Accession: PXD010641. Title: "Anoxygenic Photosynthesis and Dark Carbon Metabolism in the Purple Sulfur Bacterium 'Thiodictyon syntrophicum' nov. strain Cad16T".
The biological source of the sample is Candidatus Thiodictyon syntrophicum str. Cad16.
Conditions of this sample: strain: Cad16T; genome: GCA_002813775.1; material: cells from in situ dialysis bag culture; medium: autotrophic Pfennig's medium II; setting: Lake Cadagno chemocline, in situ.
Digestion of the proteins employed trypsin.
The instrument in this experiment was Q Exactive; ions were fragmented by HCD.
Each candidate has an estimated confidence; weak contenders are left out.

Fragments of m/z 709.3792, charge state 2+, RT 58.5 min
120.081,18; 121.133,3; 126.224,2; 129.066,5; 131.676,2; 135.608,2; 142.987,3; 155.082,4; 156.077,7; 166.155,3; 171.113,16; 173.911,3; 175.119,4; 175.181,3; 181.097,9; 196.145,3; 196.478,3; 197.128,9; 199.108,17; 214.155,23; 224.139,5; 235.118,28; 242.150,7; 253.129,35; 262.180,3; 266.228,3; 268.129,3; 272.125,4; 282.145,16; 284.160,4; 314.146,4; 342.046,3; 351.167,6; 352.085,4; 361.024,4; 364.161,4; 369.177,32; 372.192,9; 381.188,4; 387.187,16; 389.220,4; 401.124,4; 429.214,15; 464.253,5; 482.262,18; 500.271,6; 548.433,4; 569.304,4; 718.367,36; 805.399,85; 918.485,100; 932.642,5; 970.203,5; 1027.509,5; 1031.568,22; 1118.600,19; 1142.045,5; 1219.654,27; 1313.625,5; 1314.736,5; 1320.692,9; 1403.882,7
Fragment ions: 175.119 = y1 | 718.367 = y7 | 805.399 = y8 | 918.485 = y9 | 1031.568 = y10 | 1118.600 = y11 | 1219.654 = y12 | 1320.692 = y13 | 199.108 = b2 | 387.187 = b4 | 500.271 = b5 | 181.097 = b2-H2O | 282.145 = b3-H2O | 369.177 = b4-H2O | 482.262 = b5-H2O | 171.113 = a2
Ranked matches:
- PTTSIISGGMNALR, 0.99
Formula: C59H104N18O20S
Error: +3.1 ppm
Bonds covered: 8 of 13
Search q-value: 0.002
Protein: Ribulose bisphosphate carboxylase (cbbM, H9ZYN0)
Protein positions: 364-377
Neutral mass: 1416.744 Da
Order not shown by the fragments: G8-L13